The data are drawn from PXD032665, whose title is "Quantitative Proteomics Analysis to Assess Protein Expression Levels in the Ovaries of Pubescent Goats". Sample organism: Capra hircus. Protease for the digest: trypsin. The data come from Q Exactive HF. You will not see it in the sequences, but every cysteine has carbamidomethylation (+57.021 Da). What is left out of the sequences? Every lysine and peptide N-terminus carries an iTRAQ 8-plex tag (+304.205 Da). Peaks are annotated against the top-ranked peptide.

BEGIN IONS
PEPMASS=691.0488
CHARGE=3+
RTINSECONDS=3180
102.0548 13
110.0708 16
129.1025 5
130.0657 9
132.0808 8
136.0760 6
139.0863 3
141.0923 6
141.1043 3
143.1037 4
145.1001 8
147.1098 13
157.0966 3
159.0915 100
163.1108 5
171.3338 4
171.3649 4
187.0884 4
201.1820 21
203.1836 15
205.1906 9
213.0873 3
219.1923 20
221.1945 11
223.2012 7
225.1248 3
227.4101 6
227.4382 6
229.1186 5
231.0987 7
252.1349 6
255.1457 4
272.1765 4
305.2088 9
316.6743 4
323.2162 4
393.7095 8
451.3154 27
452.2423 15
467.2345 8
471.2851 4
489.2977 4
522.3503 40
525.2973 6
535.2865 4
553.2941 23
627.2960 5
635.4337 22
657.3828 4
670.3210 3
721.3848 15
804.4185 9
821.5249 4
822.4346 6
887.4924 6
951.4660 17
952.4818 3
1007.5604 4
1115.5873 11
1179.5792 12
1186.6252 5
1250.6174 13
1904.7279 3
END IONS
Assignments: y1 451.3154; y2 522.3503; y3 635.4337; y4 821.5249; y6 1007.5604; b1 452.2423; b2 553.2941; b4 721.3848; b5 822.4346; b6 951.4660; b8 1179.5792; b9 1250.6174; b2-CH4SO 489.2977; b2-H2O 535.2865; b4-CH4SO 657.3828; b5-H2O 804.4185; b8-CH4SO 1115.5873; b9-CH4SO 1186.6252; a2 525.2973; internal-LD 229.1186; internal-PATELD 627.2960; imm(E) 102.0548; imm(W) 159.0915; intact tag 305.2088
Possible sequences:
#1 M(+15.99)TPATELDAWLAK, very high
PTMs: oxidation on M1 | Matched intensity: 59% | Stretches of unproven order: P3-A4